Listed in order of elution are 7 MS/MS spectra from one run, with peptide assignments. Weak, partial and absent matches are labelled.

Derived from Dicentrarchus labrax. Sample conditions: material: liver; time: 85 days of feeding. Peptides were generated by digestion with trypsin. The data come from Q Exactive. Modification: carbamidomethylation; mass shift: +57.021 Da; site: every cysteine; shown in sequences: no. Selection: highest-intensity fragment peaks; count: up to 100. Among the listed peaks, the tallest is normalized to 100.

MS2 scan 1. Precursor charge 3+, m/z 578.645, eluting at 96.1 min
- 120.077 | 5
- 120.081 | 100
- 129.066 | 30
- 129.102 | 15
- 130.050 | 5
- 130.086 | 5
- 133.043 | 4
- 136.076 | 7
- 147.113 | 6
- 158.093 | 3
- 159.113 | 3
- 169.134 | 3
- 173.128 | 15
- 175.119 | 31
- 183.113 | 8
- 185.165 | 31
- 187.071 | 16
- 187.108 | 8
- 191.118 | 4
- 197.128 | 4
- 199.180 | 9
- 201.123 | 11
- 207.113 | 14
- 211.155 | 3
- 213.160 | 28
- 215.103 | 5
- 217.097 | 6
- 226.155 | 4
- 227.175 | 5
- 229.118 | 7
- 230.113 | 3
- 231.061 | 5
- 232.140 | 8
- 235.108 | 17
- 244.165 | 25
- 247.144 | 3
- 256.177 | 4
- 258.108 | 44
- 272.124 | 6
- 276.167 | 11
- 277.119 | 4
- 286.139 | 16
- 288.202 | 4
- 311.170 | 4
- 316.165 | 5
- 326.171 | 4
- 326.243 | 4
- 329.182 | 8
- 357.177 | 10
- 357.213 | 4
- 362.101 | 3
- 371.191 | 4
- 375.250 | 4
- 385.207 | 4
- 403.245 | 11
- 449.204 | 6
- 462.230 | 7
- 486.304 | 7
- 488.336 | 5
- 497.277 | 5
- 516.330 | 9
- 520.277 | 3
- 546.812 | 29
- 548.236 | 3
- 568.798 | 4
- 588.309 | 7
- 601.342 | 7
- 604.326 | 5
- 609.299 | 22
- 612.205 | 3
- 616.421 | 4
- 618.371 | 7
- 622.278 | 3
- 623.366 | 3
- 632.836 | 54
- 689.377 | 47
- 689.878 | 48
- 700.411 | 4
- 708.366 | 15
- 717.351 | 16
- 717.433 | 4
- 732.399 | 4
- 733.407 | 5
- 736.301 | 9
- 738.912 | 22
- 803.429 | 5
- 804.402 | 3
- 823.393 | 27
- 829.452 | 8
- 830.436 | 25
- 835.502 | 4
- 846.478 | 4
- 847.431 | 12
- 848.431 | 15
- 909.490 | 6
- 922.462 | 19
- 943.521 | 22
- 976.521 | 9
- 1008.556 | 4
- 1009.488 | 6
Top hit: AGEVLGDVFEVSSIRR, high, 99%
Fragment annotation: y1 = 175.12, y5 = 618.37, y6 = 717.43, y7 = 846.48, y8 2+ = 497.28, y9 2+ = 546.81, y10 2+ = 604.33, y11 2+ = 632.84, y12 2+ = 689.38, y13 2+ = 738.91, y14 2+ = 803.43, b2 = 129.07, b3 = 258.11, b4 = 357.18, y1-NH3 = 158.09, y5-NH3 = 601.34, y6-NH3 = 700.41, y7-NH3 = 829.45, y8-NH3 = 976.52, a3 = 230.11, a4 = 329.18, int(GDV) = 272.12, int(GEV) = 286.14, int(VLGD) = 385.21, immonium F = 120.08, y12 2+ isotope = 689.88

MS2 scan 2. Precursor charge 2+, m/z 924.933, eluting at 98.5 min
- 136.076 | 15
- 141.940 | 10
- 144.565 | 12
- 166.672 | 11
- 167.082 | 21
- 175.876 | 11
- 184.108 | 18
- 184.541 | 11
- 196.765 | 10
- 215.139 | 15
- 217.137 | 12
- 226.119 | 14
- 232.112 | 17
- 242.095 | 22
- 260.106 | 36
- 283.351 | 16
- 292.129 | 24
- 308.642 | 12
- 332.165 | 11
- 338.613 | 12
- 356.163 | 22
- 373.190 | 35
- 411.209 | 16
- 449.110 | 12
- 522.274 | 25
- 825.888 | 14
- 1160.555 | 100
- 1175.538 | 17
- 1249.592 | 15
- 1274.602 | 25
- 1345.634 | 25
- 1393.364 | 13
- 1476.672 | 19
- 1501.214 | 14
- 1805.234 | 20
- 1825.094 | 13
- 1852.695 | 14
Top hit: QMIMANPQMQQLMER, fairly high, 90%
Fragment annotation: y9 = 1160.56, y10 = 1274.60, y11 = 1345.63, y12 = 1476.67, b2 = 260.11, b3 = 373.19, b2-H2O = 242.10, b3-NH3 = 356.16, a2 = 232.11, int(PQ) = 226.12

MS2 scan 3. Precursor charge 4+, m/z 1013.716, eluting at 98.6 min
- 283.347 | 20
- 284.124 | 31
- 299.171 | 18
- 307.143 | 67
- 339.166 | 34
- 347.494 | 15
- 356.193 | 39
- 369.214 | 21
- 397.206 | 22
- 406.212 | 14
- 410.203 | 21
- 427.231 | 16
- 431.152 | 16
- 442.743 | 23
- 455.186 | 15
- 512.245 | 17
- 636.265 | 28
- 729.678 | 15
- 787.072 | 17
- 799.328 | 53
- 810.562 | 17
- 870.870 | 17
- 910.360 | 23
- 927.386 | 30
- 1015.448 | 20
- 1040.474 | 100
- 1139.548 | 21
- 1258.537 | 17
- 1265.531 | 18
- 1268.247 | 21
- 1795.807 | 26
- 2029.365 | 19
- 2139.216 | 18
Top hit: LNAGLAFPTGCSLNHCAAHYTPNAGDTTVLQYDDVCK, fairly high, 90%
Fragment annotation: y2 = 307.14, y3 = 406.21, y5 = 636.27, y6 = 799.33, y7 = 927.39, y8 = 1040.47, y9 = 1139.55, y16 = 1795.81, b3 = 299.17, b4 = 356.19, y7-NH3 = 910.36, b4-NH3 = 339.17, int(PNAGD) = 455.19

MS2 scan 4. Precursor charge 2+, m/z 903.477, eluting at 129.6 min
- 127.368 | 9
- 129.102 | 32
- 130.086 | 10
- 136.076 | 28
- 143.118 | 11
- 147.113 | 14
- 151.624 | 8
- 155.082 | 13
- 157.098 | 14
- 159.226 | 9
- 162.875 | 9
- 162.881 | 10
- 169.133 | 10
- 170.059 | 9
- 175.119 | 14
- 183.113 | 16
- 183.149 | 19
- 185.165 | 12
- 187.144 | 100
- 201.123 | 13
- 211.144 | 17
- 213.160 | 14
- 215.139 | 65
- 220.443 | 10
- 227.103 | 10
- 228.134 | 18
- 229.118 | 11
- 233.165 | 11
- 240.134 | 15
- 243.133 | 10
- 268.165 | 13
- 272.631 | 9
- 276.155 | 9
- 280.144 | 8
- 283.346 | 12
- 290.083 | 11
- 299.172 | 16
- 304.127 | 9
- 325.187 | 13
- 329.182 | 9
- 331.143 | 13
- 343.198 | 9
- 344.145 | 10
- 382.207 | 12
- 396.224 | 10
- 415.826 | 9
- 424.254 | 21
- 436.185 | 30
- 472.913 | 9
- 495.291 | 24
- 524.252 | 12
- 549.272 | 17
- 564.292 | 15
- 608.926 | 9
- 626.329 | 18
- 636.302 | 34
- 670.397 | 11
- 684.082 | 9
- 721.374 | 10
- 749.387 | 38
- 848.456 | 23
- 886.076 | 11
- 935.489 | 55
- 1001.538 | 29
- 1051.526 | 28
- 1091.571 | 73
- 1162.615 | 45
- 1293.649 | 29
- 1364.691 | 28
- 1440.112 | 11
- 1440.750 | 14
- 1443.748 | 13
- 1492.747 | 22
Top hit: TIVGAAMAGVSVLSLCEK, high, 99%
Fragment annotation: y1 = 147.11, y2 = 276.16, y3 = 436.19, y4 = 549.27, y5 = 636.30, y6 = 749.39, y7 = 848.46, y8 = 935.49, y10 = 1091.57, y11 = 1162.62, y12 = 1293.65, y13 = 1364.69, y15 = 1492.75, b2 = 215.14, y1-H2O = 129.10, y1-NH3 = 130.09, b5-H2O = 424.25, b6-H2O = 495.29, b7-H2O = 626.33, a2 = 187.14, int(VG) = 157.10, int(LS-H2O) = 183.11, int(IV-CO) = 185.17, int(LS) = 201.12, int(IV) = 213.16, int(VGA) = 228.13, int(CE) = 290.08, int(VGAA) = 299.17, int(GAAM) = 331.14, int(GVSV) = 343.20

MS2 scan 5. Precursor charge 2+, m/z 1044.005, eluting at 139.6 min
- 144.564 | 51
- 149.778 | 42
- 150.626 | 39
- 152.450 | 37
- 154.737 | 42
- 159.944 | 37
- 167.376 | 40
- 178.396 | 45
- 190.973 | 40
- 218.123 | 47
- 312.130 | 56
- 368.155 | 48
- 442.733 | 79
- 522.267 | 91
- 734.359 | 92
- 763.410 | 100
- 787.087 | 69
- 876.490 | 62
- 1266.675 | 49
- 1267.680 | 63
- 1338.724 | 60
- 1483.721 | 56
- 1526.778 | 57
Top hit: GGNTMTGMALNYILQNNFK, low, 60%
Fragment annotation: y4 = 522.27, y6 = 763.41, y7 = 876.49, y10 = 1266.68, b4-H2O = 312.13, y10 isotope = 1267.68

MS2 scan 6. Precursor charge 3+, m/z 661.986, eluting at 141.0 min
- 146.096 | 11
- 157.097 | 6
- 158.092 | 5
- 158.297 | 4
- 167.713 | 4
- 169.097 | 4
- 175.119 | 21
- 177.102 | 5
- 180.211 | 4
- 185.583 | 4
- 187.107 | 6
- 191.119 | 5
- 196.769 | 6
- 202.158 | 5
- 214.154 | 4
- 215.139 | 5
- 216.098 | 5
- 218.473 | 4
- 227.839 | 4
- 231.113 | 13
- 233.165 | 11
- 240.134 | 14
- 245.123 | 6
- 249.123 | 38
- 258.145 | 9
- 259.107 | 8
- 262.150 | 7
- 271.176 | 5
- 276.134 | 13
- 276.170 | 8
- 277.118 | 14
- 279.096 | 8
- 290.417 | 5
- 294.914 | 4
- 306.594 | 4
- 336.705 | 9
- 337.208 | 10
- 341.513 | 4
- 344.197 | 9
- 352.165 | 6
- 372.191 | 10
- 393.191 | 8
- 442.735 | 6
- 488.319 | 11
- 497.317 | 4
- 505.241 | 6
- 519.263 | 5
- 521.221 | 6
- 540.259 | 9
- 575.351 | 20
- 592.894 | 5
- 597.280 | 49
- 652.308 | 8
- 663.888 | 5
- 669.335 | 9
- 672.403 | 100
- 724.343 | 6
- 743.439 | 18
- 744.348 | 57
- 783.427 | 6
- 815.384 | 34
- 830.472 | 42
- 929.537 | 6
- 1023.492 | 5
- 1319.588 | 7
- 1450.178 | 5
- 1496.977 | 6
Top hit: EFIFKDFNQAFGFMSR, high, 99%
Fragment annotation: y1 = 175.12, y2 = 262.15, y3 = 393.19, y4 = 540.26, y5 = 597.28, y6 = 744.35, y7 = 815.38, y11 = 1319.59, y12 2+ = 724.34, b2 = 277.12, y1-NH3 = 158.09, y2-NH3 = 245.12, b2-H2O = 259.11, b3-H2O = 372.19, b4-H2O = 519.26, b8-H2O = 1023.49, a2 = 249.12, int(AFG) = 276.13, int(FGF) = 352.17, int(KDFN) = 505.24

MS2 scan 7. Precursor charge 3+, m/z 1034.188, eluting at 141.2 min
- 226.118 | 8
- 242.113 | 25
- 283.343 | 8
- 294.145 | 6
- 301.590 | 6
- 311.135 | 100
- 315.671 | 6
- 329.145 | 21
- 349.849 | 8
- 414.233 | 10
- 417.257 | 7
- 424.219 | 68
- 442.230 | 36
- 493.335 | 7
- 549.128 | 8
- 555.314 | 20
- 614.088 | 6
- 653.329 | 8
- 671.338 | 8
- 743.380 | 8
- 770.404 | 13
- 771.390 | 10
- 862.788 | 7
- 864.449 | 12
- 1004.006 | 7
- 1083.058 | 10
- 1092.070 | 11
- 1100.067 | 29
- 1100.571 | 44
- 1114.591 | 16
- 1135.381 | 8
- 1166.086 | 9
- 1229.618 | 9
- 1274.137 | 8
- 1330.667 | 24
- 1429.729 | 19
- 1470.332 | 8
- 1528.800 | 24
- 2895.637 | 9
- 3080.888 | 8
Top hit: (+42.01)-AQSILDTMPGASTGTVVVTDHLNFWGGKR, fairly high, 90%
Fragment annotation: y4 = 417.26, y7 = 864.45, y9 = 1114.59, y10 = 1229.62, y11 = 1330.67, y12 = 1429.73, y13 = 1528.80, y21 2+ = 1100.07, b2 = 242.11, b3 = 329.15, b4 = 442.23, b5 = 555.31, b7 = 771.39, b3-H2O = 311.14, b4-H2O = 424.22, a4 = 414.23, int(PGA) = 226.12, y21 2+ isotope = 1100.57